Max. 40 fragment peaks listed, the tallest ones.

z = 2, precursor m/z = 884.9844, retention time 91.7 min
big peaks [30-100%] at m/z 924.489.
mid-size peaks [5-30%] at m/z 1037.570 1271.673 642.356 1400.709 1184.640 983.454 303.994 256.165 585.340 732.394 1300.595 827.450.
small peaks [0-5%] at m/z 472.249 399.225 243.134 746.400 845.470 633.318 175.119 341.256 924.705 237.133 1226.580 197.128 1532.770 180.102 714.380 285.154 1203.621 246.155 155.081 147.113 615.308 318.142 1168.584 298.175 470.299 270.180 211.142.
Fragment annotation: y1 175.119 | y2 246.155 | y6 642.356 | y9 924.489 | y10 1037.570 | y11 1184.640 | y12 1271.673 | y13 1400.709 | b3 256.165 | b7 732.394 | b8 845.470 | b7-H2O 714.380 | int PG 155.081 | int LP 211.142 | int LE 243.134 | int GVL 270.180 | int GVLE 399.225
Ranked matches:
* VGVLESFLPGQPEAVAR: 99%
Modified residues: none
Elemental formula: C80H129N21O24
Calculated monoisotopic mass: 1767.9519 Da
Precursor mass error: +1.3 ppm
Matched intensity: 70%
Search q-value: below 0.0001
Protein: Glutathione synthetase (GSS, Q5EAC2)
Protein positions: 314-330
Organism: Bos taurus
Measured neutral mass: 1767.954 Da
Order not shown by the fragments: V1-V3, P9-Q11, P12-V15

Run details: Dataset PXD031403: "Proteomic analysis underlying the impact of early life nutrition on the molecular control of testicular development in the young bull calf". The analysed material came from Bos taurus. Holstein bull calves were fed a high or moderate plane of nutrition for the first 12 weeks of life. Testes parenchyma proteomes were compared to see how early life nutrition affects testicular development. Experimental condition: material: testes parenchyma. Peptides were generated by digestion with trypsin. Spectra were recorded on Q Exactive using HCD fragmentation.